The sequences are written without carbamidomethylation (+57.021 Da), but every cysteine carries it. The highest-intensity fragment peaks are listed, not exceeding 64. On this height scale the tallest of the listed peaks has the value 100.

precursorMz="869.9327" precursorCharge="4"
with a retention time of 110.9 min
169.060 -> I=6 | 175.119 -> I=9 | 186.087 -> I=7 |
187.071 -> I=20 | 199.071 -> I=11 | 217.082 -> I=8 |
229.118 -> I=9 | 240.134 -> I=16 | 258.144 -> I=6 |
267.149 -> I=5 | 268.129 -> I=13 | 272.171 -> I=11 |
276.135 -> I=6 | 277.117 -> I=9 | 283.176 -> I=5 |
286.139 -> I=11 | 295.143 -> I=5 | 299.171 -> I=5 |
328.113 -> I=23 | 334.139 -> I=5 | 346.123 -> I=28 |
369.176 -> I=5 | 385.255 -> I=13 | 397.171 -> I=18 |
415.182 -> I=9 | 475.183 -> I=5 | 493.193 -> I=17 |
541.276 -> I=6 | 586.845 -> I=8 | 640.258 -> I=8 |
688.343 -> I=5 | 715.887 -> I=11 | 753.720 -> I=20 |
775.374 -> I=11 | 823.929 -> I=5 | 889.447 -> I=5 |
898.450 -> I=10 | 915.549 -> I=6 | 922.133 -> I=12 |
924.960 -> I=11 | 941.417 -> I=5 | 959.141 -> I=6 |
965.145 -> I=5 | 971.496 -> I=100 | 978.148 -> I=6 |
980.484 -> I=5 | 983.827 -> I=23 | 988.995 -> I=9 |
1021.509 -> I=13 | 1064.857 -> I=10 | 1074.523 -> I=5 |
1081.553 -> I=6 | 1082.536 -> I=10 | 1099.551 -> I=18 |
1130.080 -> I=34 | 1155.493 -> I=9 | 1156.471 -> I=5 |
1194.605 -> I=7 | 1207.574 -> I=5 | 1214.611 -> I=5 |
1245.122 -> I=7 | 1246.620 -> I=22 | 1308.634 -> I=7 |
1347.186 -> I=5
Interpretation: EGVELGQAGFTEPGKQAMTDEETRPFAGLAALR
Assignment confidence: 0.99
Alternative assignments: -
Modifications: none; Elemental formula: C150H238N42O51S; Mass error: -0.7 ppm; Matched intensity: 49%; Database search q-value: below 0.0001; Organism: Ruegeria pomeroyi; Neutral mass: 3475.702 Da; Residues the ladder does not order: E1-G2, G6-Q7, G9-F10, G14-K15, T19-D20, T23-R24, P25-L32
Peak identities:
- 175.119: y(1) +R
- 915.549: y(9)
- 586.845: y(11)^2 +TR
- 715.887: y(13)^2 +EE
- 823.929: y(15)^2 +TD
- 889.447: y(16)^2 +M
- 924.960: y(17)^2 +A
- 988.995: y(18)^2 +Q
- 1081.553: y(20)^2 +GK
- 1130.080: y(21)^2 +P
- 753.720: y(21)^3
- 1194.605: y(22)^2 +E
- 1245.122: y(23)^2 +T
- 1347.186: y(25)^2 +GF
- 898.450: y(25)^3
- 922.133: y(26)^3 +A
- 983.827: y(28)^3 +GQ
- 1021.509: y(29)^3 +L
- 187.071: b(2) +EG
- 286.139: b(3) +V
- 415.182: b(4) +E
- 980.484: y(18)-NH3^2
- 169.060: b(2)-H2O
- 268.129: b(3)-H2O
- 397.171: b(4)-H2O
- 258.144: a(3)
- 276.135: internal AGF
- 283.176: internal PGK
- 299.171: internal LGQ
- 328.113: internal TDE-H2O
- 346.123: internal TDE

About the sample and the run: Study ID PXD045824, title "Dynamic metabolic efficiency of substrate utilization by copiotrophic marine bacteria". Organisms in this study: Alteromonas macleodii and Ruegeria pomeroyi DSS-3. Sample details: strain: DSS-3; material: cells; medium: acetate. Digest: trypsin. Instrument: Orbitrap Fusion.